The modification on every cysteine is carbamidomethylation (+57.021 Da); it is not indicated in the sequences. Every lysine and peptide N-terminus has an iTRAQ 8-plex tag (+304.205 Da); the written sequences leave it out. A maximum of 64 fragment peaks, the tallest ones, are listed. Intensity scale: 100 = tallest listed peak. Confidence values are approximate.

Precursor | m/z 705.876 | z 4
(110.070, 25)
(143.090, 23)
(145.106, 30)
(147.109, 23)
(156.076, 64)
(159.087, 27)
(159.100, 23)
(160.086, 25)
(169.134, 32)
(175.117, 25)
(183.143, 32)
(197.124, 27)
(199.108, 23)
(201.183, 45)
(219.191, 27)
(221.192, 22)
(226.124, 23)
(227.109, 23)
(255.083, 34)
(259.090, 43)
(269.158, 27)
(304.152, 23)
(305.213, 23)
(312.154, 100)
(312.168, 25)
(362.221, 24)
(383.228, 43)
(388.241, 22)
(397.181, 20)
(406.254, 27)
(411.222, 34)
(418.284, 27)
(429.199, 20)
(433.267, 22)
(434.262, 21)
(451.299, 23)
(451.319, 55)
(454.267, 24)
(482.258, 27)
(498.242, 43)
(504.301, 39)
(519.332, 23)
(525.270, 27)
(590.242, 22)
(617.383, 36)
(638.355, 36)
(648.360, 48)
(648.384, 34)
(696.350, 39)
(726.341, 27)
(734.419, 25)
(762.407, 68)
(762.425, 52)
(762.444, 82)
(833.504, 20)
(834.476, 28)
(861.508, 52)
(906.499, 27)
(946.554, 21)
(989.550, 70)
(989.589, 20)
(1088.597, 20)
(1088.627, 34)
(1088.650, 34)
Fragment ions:
y1: 156.076
y2: 269.158
y8: 906.499
b1: 406.254
b3: 648.384
b4: 762.425
b6: 989.550
b7: 1088.627
H immonium: 110.070
intact tag: 305.213
Top hit: TLENVQVPVDVAPTFPIANEILH, 0.90
Intensity explained: 18%
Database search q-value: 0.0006
Protein: Nudix hydrolase 3 (Ahy_B04g068966, A0A444ZBA7)
Organism: Arachis hypogaea
Measured neutral mass: 2819.475 Da

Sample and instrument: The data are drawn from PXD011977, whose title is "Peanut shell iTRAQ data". The origin of the sample is Arachis hypogaea. Conditions of this sample: run type: fraction series; material: shell; extract: high-pH reversed-phase peptide fraction; itraq channels: mixed treatment conditions. Cleaved with trypsin. Recorded on TripleTOF 5600.